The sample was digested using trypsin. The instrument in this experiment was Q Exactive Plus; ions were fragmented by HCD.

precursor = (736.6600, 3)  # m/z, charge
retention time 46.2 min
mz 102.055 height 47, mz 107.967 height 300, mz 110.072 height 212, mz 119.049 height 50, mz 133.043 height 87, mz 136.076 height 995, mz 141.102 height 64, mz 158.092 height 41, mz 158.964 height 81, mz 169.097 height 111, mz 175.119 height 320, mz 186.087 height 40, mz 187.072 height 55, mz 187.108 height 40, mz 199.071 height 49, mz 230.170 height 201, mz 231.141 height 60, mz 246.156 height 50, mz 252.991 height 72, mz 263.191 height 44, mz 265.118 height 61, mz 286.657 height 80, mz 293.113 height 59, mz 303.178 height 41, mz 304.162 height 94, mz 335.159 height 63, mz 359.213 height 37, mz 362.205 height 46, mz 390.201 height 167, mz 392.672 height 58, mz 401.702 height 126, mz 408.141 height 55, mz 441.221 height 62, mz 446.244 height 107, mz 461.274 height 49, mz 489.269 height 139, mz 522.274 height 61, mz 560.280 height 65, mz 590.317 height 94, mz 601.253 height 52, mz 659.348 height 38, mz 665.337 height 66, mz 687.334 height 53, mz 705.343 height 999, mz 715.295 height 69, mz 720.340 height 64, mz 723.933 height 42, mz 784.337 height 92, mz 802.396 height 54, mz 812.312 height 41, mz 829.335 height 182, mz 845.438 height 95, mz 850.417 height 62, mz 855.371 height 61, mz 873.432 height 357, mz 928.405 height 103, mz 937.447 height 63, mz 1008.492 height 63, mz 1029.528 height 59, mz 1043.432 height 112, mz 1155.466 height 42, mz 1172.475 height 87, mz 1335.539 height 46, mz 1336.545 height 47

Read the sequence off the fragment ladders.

The precursor's neutral mass is 2206.958 Da, given m/z 736.6600 and charge 3+.

y series (read from the C-terminus; start 19.018, water plus a proton):
y1 175.119: +156.101 = R
y2 304.162: +129.043 = E
y3 441.221: +137.059 = H
y4 601.253: +160.032 = C(+57.02)
y5 715.295: +114.042 = N
y6 829.335: +114.040 = N
y7 928.405: +99.070 = V
y8 1043.432: +115.027 = D
y9 1172.475: +129.043 = E
y10 1335.539: +163.064 = Y
The whole peptide (MH+) lies 872.43 above the last y ion, matching an unresolved gap

The b ions, taken from the N-terminus, build up from a proton (1.007):
b1 390.201: +389.194 = C(+57.02) with the terminal +229.16
b2 489.269: +99.068 = V
b3 590.317: +101.048 = T
b4 705.343: +115.026 = D
b5 802.396: +97.053 = P
b6 873.432: +71.036 = A

The peptide (+229.16)-C(+57.02)VTDPAYEDVNNC(+57.02)HER is the match, with a theoretical mass of 2206.957 Da.

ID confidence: confident
Annotated peaks: 175.119 y1 +R, 304.162 y2 +E, 441.221 y3 +H, 601.253 y4 +C(+57.02), 715.295 y5 +N, 829.335 y6 +N, 928.405 y7 +V, 1043.432 y8 +D, 1172.475 y9 +E, 1335.539 y10 +Y, 390.201 b1 +(+229.16)-C(+57.02), 489.269 b2 +V, 590.317 b3 +T, 705.343 b4 +D, 802.396 b5 +P, 873.432 b6 +A, 158.092 y1-NH3, 812.312 y6-NH3, 687.334 b4-H2O, 362.205 a1, 461.274 a2, 845.438 a6, 141.102 int. PA-CO, 169.097 int. PA, 265.118 int. YE-CO, 293.113 int. YE, 408.141 int. YED, 102.055 Imm-E, 110.072 Imm-H, 133.043 Imm-C(cam), 136.076 Imm-Y, 230.170 tag ion, 1336.545 y10 M+1